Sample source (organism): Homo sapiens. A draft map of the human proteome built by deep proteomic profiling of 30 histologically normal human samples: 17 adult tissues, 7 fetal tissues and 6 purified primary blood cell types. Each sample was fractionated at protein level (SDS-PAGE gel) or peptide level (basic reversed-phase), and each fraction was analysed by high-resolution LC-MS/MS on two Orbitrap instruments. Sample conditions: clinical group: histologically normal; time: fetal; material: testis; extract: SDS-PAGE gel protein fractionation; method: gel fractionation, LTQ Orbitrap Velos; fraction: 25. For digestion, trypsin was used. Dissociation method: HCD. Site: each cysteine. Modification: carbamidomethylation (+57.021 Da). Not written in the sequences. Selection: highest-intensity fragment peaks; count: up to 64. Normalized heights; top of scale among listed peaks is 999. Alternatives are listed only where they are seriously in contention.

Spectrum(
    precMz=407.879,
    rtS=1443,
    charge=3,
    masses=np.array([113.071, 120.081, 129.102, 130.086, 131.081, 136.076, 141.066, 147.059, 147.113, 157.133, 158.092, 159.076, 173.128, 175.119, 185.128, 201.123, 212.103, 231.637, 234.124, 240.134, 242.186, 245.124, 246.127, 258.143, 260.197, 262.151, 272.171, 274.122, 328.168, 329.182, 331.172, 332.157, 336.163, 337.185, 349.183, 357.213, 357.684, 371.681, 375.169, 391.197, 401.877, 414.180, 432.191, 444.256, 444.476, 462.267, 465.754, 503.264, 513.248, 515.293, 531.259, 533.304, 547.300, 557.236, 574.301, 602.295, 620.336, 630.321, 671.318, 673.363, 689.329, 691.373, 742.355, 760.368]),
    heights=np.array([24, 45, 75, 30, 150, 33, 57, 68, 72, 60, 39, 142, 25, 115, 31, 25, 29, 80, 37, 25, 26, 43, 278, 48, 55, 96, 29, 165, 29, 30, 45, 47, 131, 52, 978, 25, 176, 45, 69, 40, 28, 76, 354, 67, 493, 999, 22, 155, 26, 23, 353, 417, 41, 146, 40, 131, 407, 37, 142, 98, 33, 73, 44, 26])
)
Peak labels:
  131.08 int TG-28
  141.07 int TG-18
  147.06 a1
  157.13 int AL-28
  158.09 y1-17
  159.08 int TG
  173.13 int VT-28
  175.12 y1
  185.13 int AL
  201.12 int VT
  231.64 y4^2
  240.13 int VTG-18
  245.12 y2-17
  246.13 a2
  258.14 int VTG
  262.15 y2
  274.12 b2
  329.18 int TGVA
  331.17 y3-18
  332.16 y3-17
  337.19 y7-18^2
  349.18 y3
  357.21 int VTGV
  375.17 b3
  401.88 precursor-18^3
  414.18 b4-18
  432.19 b4
  444.26 y4-18
  462.27 y4
  465.75 y10-18^2
  503.26 a5
  513.25 b5-18
  515.29 y5-18
  531.26 b5
  533.30 y5
  574.30 a6
  602.30 b6
  620.34 y6
  671.32 b7-18
  673.36 y7-18
  689.33 b7
  691.37 y7
  742.36 b8-18
  760.37 b8
Shortlist:
1) [Carbamyl]-MVTGVASALSSR, 0.99
Formula: C49H88N16O18S
Theoretical neutral mass: 1220.6183 Da
Explained intensity: 80%
Bonds covered: 10 of 11
Species: Homo sapiens
Precursor neutral mass: 1220.615 Da
Order not fixed by the main ion series: M1-V2